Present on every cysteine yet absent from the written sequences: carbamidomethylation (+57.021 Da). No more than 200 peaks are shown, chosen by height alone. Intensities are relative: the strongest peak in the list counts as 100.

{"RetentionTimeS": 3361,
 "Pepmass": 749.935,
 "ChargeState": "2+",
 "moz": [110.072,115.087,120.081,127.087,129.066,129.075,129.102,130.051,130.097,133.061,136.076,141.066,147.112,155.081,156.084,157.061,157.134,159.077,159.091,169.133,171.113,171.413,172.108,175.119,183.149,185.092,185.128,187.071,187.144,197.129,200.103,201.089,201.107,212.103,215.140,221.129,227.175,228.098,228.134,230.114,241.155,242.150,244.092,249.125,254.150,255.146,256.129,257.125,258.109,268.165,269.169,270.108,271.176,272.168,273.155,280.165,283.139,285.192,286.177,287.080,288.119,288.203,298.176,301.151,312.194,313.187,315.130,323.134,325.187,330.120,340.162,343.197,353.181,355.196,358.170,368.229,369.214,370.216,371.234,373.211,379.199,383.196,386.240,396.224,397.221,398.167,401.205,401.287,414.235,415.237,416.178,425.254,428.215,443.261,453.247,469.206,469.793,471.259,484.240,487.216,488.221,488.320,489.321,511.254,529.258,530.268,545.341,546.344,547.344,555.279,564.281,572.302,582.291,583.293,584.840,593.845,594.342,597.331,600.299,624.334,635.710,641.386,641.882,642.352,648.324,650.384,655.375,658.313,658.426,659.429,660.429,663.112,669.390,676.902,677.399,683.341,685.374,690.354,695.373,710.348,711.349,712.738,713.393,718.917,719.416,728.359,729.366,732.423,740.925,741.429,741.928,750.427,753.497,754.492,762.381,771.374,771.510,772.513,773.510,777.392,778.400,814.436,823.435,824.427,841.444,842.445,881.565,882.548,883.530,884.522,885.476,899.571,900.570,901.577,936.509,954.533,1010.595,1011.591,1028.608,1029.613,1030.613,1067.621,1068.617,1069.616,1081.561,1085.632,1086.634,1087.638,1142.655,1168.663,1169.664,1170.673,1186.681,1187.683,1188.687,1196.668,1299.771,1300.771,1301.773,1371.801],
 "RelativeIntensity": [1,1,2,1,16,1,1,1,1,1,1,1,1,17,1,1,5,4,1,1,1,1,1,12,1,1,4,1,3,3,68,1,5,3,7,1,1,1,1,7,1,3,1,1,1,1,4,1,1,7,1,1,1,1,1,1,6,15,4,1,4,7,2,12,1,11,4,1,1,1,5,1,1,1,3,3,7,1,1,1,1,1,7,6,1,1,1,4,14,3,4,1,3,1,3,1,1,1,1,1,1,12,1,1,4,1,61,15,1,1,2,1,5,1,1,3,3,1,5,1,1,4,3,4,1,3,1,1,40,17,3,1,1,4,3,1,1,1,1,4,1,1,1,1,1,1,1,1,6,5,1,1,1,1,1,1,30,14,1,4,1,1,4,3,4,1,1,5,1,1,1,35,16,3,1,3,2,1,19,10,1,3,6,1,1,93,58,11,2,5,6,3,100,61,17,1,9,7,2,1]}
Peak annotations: y1 +R 175.119, y2 +L 288.203, y3 +L 401.287, y4 +S 488.320, y5 +G 545.341, y6 +L 658.426, y7 +L 771.510, y8 +Q 899.571, y9 +E 1028.608, y10 +G 1085.632, y11 +T 1186.681, y11²⁺ 593.845, y12 +L 1299.771, y12²⁺ 650.384, b2 +GA 129.066, b3 +A 200.103, b4 +L 313.187, b5 +T 414.235, b6 +G 471.259, b7 +E 600.299, b8 +Q 728.359, b9 +L 841.444, b10 +L 954.533, y2-NH3 271.176, y7-H2O 753.497, y8-H2O 881.565, y8-NH3 882.548, y9-H2O 1010.595, y10-H2O 1067.621, y11-H2O 1168.663, y11-NH3 1169.664, y11-H2O²⁺ 584.840, y12-H2O²⁺ 641.386, y13-H2O²⁺ 676.902, b5-H2O 396.224, b6-H2O 453.247, b7-H2O 582.291, b8-H2O 710.348, b9-H2O 823.435, b10-H2O 936.509, b12-NH3 1081.561, a3 172.108, a4 285.192, a5 386.240, a6 443.261, a7 572.302, precursor-H2O²⁺ 740.925, TG-H2O internal 141.066, AL-CO internal 157.134, TG internal 159.077, LG internal 171.113, AL internal 185.128, GE internal 187.071, LT-CO internal 187.144, LT-H2O internal 197.129, LT internal 215.140, LL internal 227.175, EQ-CO internal 230.114, QL internal 242.150, EQ internal 258.109, ALT-H2O internal 268.165, TGE-H2O internal 270.108, ALT internal 286.177, TGE internal 288.119, GEQ internal 315.130, ALTG internal 343.197, LTGE internal 401.205, TGEQ internal 416.178, GEQL internal 428.215, b3+i 201.107, ALT-H2O internal+i 269.169, b5+i 415.237, y4+i 489.321, y5+i 546.344, y5+2i 547.344, b7-H2O+i 583.293, y11²⁺+i 594.342, y12-H2O²⁺+i 641.882, y6+i 659.429, y6+2i 660.429, y13-H2O²⁺+i 677.399, b8-H2O+i 711.349, b8+i 729.366, precursor-H2O²⁺+i 741.429, precursor-H2O²⁺+2i 741.928, y7+i 772.513, y7+2i 773.510, b9+i 842.445, y8+i 900.570, y8+2i 901.577, y9-H2O+i 1011.591, y9+i 1029.613, y9+2i 1030.613, y10+i 1086.634, y10+2i 1087.638, y11-NH3+i 1170.673, y11+i 1187.683, y11+2i 1188.687, y12+i 1300.771, y12+2i 1301.773
Best candidate: GAALTGEQLLGSLLR (99%)
PTMs: none; Chemical formula: C65H115N19O21; Backbone bonds with an ion: 13 of 14; From protein: Left-right determination factor 1 (LEFTY1, O75610); Residues: 19-33; Neutral mass: 1497.855 Da

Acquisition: The analysed material came from Homo sapiens. Ions fragmented via HCD.